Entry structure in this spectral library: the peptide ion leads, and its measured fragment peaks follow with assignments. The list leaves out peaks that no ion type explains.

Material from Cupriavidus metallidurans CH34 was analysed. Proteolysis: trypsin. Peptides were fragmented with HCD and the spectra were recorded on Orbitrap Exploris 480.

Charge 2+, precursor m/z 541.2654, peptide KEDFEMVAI
120.081 16 immonium F
132.102 100 y1
185.129 8 y2-H2O
203.139 65 y2
392.145 18 int EDF
649.282 42 b5
762.310 12 b6-H2O
780.321 65 b6
879.392 27 b7
Confidence: 99%